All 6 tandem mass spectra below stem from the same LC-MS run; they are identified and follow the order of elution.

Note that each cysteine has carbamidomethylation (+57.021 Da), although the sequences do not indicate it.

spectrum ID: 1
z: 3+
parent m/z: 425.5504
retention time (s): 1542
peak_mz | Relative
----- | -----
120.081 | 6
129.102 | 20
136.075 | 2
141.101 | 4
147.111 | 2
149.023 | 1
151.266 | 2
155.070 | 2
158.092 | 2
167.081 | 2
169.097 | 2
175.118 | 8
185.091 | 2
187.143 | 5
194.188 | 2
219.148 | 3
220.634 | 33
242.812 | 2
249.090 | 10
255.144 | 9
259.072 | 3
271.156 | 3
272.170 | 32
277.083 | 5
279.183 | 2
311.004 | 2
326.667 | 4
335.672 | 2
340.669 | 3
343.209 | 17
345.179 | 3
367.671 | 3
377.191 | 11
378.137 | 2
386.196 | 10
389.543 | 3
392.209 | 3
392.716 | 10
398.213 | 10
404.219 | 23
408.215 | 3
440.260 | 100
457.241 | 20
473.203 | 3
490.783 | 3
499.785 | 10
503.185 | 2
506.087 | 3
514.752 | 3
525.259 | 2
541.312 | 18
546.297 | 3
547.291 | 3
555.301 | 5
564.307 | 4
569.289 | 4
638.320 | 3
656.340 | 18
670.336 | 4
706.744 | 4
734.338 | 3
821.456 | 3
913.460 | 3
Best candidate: M[+15.9949]ETLKDTPAPR
Match confidence: 99%
Peak assignments: 440.26 [y4] | 220.63 [y4++] | 272.17 [y2] | 404.22 [p-CH4SO+++] | 541.31 [y5] | 656.34 [y6] | 343.21 [y3] | 249.09 [a2] | 499.79 [y9++] | 392.72 [y7++] | 255.14 [y2-NH3] | 175.12 [y1] | 555.30 [y10-H2O++] | 277.08 [b2] | 141.10 [internal PA-CO] | 564.31 [y10++] | 670.34 [b6-CH4SO] | 271.16 [y5++] | 473.20 [b4-H2O] | 367.67 [b6++] | 259.07 [b2-H2O] | 490.78 [y9-H2O++] | 638.32 [y6-H2O] | 734.34 [b6] | 378.14 [b3] | 169.10 [internal PA] | 158.09 [y1-NH3]

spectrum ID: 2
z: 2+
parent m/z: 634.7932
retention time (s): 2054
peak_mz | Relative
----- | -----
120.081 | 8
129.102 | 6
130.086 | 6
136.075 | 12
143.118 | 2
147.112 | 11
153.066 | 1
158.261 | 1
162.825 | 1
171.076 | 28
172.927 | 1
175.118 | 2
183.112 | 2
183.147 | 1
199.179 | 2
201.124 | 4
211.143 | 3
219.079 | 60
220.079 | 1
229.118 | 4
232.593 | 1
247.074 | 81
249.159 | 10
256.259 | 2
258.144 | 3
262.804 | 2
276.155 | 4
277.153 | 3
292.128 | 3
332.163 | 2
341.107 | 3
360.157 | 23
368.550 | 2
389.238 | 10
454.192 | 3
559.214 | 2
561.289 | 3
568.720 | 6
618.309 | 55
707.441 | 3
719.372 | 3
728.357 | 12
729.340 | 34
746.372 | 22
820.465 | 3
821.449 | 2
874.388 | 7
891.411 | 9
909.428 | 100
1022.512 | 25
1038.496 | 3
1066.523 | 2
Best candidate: DMIYQGGDLEK
Match confidence: 99%
Peak assignments: 909.43 [y8] | 247.07 [b2] | 219.08 [a2] | 618.31 [y6] | 729.34 [y7-NH3] | 1022.51 [y9] | 360.16 [b3] | 746.37 [y7] | 728.36 [y7-H2O] | 136.08 [imm. Y] | 147.11 [y1] | 389.24 [y3] | 249.16 [internal IY-CO] | 891.41 [y8-H2O] | 129.10 [y1-H2O] | 130.09 [y1-NH3] | 201.12 [internal DL-CO] | 229.12 [internal DL] | 276.16 [y2] | 561.29 [y5] | 258.14 [y2-H2O] | 292.13 [internal YQ] | 277.15 [internal IY] | 332.16 [a3]

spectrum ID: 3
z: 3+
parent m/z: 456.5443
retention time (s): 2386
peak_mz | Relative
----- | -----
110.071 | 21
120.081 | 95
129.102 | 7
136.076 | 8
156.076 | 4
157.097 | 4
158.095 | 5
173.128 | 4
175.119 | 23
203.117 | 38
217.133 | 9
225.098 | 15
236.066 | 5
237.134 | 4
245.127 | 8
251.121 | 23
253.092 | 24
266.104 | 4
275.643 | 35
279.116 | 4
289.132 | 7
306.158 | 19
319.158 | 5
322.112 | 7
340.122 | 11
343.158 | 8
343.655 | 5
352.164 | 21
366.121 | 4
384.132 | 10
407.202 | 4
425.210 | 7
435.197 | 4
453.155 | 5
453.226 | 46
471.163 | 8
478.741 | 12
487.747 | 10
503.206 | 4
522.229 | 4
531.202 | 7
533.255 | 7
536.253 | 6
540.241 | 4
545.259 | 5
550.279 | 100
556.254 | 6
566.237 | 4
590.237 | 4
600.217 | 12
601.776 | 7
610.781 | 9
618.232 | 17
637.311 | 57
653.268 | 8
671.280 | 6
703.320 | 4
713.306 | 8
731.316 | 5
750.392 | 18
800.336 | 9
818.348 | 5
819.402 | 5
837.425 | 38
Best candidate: FMDHSISPFMR
Match confidence: 99%
Peak assignments: 550.28 [y4] | 120.08 [imm. F] | 637.31 [y5] | 453.23 [y3] | 837.43 [y7] | 275.64 [y4++] | 253.09 [internal DH] | 175.12 [y1] | 251.12 [a2] | 110.07 [imm. H] | 306.16 [y2] | 750.39 [y6] | 618.23 [b5] | 225.10 [internal HS] | 478.74 [y8-H2O++] | 600.22 [b5-H2O] | 340.12 [internal DHS] | 487.75 [y8++] | 384.13 [internal MDH] | 800.34 [b7-H2O] | 217.13 [internal PF-CO] | 610.78 [y10++] | 713.31 [b6-H2O] | 245.13 [internal PF] | 471.16 [internal MDHS] | 533.26 [y4-NH3] | 601.78 [y10-H2O++] | 289.13 [y2-NH3] | 322.11 [internal DHS-H2O] | 531.20 [b4] | 425.21 [internal HSIS] | 536.25 [y9-H2O++] | 319.16 [y5++] | 158.10 [y1-NH3] | 545.26 [y9++] | 731.32 [b6] | 818.35 [b7] | 503.21 [a4] | 590.24 [a5] | 703.32 [a6] | 279.12 [b2] | 266.10 [b4++]

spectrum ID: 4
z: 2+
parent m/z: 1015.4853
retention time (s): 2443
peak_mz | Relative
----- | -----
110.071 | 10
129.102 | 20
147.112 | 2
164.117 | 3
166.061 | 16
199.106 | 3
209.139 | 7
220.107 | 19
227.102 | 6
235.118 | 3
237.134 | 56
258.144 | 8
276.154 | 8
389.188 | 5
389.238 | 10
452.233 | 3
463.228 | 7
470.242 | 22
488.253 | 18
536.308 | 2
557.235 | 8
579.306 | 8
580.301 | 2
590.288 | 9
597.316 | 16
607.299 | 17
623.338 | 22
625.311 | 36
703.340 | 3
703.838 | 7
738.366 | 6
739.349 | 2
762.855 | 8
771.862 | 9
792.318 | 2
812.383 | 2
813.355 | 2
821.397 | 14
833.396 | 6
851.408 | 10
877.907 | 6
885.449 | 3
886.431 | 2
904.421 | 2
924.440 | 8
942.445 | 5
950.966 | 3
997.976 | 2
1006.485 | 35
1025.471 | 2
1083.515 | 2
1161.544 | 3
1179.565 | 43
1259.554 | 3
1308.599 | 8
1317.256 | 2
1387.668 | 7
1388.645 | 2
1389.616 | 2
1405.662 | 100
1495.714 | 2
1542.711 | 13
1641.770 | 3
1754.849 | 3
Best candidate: [+42.0106]-M[+15.9949]AKVHPEPGTWDSFLEK
Match confidence: 99%
Peak assignments: 1405.66 [y12] | 237.13 [internal VH] | 1179.57 [y10] | 625.31 [b5] | 1006.49 [p-H2O++] | 470.24 [b4-H2O] | 623.34 [y5] | 129.10 [y1-H2O] | 488.25 [b4] | 607.30 [b5-H2O] | 597.32 [a5] | 821.40 [y14++] | 1542.71 [y13] | 851.41 [b7] | 389.24 [y3] | 110.07 [imm. H] | 771.86 [y13++] | 590.29 [y10++] | 258.14 [y2-H2O] | 557.24 [internal PGTWD] | 1308.60 [y11] | 276.15 [y2] | 924.44 [y7] | 762.86 [y13-H2O++] | 209.14 [internal VH-CO] | 1387.67 [y12-H2O] | 463.23 [internal VHPE] | 738.37 [y6] | 877.91 [b15++] | 833.40 [b7-H2O] | 227.10 [internal PE] | 942.45 [b16++] | 389.19 [b3] | 885.45 [y15++] | 703.34 [y12++] | 1161.54 [y10-H2O] | 1641.77 [y14] | 199.11 [internal PE-CO] | 235.12 [internal HP] | 147.11 [y1] | 1389.62 [b12-H2O] | 536.31 [y4] | 1388.65 [y12-NH3] | 812.38 [y14-H2O++]

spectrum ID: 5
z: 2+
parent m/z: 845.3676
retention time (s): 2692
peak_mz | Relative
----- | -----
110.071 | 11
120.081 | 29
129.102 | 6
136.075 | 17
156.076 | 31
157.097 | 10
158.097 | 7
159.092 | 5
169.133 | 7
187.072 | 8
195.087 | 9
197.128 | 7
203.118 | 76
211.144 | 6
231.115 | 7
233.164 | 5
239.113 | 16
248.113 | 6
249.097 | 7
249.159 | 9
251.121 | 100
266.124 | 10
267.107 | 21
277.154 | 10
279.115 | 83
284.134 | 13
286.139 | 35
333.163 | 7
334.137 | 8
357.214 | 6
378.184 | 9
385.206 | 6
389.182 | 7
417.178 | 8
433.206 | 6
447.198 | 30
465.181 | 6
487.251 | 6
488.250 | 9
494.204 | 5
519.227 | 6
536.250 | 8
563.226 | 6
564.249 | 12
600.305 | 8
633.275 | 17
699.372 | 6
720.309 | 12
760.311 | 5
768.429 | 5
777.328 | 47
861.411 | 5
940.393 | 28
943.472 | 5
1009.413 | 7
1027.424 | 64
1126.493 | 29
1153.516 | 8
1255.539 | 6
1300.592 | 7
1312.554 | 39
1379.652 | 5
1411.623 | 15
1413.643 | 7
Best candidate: FMVGEVSYGSWYQH
Match confidence: 99%
Peak assignments: 251.12 [a2] | 279.12 [b2] | 1027.42 [y8] | 777.33 [y6] | 1312.55 [y11] | 286.14 [internal VGE] | 156.08 [y1] | 447.20 [y3] | 120.08 [imm. F] | 1126.49 [y9] | 940.39 [y7] | 267.11 [y2-NH3] | 136.08 [imm. Y] | 633.28 [y4] | 1411.62 [y12] | 284.13 [y2] | 564.25 [b5] | 720.31 [y5] | 110.07 [imm. H] | 157.10 [internal VG] | 266.12 [y2-H2O] | 378.18 [b3] | 536.25 [a5] | 417.18 [internal MVGE] | 187.07 [internal GE] | 231.12 [internal MV] | 1009.41 [y8-H2O] | 385.21 [internal VGEV] | 1255.54 [y10] | 129.10 [internal VG-CO] | 494.20 [internal YGSW] | 159.09 [imm. W]

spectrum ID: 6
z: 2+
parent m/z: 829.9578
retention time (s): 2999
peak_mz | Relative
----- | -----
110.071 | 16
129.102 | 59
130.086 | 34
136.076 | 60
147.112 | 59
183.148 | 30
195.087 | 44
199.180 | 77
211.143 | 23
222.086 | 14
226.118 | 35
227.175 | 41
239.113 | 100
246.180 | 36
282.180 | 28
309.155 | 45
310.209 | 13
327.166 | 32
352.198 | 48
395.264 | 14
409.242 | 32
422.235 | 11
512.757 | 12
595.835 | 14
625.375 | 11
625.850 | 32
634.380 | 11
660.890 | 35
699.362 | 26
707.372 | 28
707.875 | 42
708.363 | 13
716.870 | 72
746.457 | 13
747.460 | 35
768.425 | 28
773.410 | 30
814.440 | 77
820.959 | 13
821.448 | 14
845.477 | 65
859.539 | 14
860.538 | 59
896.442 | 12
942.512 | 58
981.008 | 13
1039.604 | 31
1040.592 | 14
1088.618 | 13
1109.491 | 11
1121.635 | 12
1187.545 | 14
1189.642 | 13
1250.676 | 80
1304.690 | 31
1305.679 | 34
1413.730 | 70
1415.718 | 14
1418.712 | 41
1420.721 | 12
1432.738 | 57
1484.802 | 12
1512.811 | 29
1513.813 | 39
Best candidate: LIQDTSRPPLEYVK
Match confidence: 99%
Peak assignments: 1250.68 [b11] | 199.18 [a2] | 814.44 [b7] | 716.87 [y12++] | 1413.73 [b12] | 845.48 [y7] | 136.08 [imm. Y] | 147.11 [y1] | 129.10 [y1-H2O] | 1432.74 [y12] | 707.88 [y12-H2O++] | 227.18 [b2] | 1513.81 [b13 isotope] | 246.18 [y2] | 130.09 [y1-NH3] | 409.24 [y3] | 625.85 [b11++] | 1304.69 [y11] | 183.15 [internal PL-CO] | 773.41 [y13++] | 1512.81 [b13] | 707.37 [b12++] | 211.14 [internal PL] | 1415.72 [y12-NH3] | 821.45 [p-NH3++] | 708.36 [y12-NH3++] | 1189.64 [y10] | 1088.62 [y9] | 820.96 [p-H2O++] | 1484.80 [a13] | 1121.64 [b10]

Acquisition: The sample analysed here came from Homo sapiens. Tandem mass spectra were obtained by HCD.